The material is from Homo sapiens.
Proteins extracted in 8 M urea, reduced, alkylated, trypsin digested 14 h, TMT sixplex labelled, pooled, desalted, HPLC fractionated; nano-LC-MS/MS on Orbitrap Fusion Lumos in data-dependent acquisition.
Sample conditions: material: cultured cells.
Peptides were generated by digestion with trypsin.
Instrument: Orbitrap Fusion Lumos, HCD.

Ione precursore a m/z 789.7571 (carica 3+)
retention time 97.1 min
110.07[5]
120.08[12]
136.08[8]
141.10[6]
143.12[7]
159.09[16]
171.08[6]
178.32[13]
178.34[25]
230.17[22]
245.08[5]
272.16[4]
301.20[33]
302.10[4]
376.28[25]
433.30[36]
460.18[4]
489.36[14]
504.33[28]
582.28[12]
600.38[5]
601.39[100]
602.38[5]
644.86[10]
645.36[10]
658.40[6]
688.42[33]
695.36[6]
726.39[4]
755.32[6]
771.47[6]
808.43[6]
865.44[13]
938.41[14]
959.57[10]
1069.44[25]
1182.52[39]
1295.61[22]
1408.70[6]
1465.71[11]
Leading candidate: DEGWLAEHMLILGITSPAGK[TMT6plex], 99%
Modifications: a TMT 6/10/11-plex tag on K20
Theoretical neutral mass: 2366.2507 Da
Precursor mass error: -0.5 ppm
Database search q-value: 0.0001
Neutral mass: 2366.249 Da
Interpreted peaks:
- 601.39: y4
- 1182.52: b10
- 433.30: y2
- 301.20: y4++
- 688.42: y5
- 504.33: y3
- 1069.44: b9
- 376.28: y1
- 230.17: cleaved tag
- 1295.61: b11
- 159.09: Imm-W
- 1465.71: b13
- 959.57: y8
- 1408.70: b12
- 110.07: Imm-H
- 245.08: b2
- 302.10: b3
- 272.16: int GIT